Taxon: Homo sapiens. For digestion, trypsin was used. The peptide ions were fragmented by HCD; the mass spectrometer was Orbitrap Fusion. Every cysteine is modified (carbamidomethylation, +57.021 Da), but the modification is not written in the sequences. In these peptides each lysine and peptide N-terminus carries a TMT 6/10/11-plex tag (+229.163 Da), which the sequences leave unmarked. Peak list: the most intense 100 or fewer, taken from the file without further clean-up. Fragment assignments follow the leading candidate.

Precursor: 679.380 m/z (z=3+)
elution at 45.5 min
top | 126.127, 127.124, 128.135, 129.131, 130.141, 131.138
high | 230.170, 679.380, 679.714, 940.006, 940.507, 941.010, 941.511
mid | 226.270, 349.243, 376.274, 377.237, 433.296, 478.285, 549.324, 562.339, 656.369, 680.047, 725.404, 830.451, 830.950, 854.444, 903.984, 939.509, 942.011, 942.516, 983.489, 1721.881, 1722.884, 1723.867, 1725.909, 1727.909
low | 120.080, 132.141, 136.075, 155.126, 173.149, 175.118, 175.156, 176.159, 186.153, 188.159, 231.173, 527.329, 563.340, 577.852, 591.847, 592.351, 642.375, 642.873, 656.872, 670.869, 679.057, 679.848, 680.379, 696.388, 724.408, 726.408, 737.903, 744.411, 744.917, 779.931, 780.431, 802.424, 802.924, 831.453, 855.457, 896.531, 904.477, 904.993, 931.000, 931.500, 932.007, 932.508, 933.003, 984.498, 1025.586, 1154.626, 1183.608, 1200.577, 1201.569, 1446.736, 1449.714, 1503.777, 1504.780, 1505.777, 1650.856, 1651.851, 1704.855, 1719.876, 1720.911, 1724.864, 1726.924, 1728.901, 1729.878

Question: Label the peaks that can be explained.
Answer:
* 120.080 = imm(F)
* 126.127 = reporter ion
* 127.124 = reporter ion
* 128.135 = reporter ion
* 129.131 = reporter ion
* 130.141 = reporter ion
* 131.138 = reporter ion
* 132.141 = reporter ion 13C
* 136.075 = imm(Y)
* 230.170 = whole tag
* 231.173 = whole tag 13C
* 349.243 = a1
* 376.274 = y1
* 377.237 = b1
* 433.296 = y2
* 478.285 = b2
* 527.329 = b5^2
* 549.324 = b3
* 562.339 = y3
* 563.340 = y3 13C
* 591.847 = b6^2
* 592.351 = b6^2 13C
* 656.369 = b7^2
* 656.872 = b7^2 13C
* 670.869 = y7^2
* 679.380 = prec^3
* 679.714 = prec^3 13C
* 680.047 = prec^3 13C2
* 680.379 = prec^3 13C3
* 696.388 = b4
* 725.404 = y4
* 726.408 = y4 13C
* 737.903 = b8^2
* 744.411 = y8^2
* 744.917 = y8^2 13C
* 779.931 = y9^2
* 780.431 = y9^2 13C
* 802.424 = b9^2
* 802.924 = b9^2 13C
* 830.451 = y10^2
* 830.950 = y10^2 13C
* 831.453 = y10^2 13C2
* 854.444 = y5
* 983.489 = y6
* 984.498 = y6 13C

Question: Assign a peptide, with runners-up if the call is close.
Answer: FTAFKEEYEGK (confidence 99%)

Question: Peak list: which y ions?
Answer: y1, y2, y3, y4, y5, y6, y7, y8, y9 and y10.

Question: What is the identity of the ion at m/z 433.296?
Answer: The peak at m/z 433.296 comes from y2, that is, the last 2 residues (GK), charge 1+.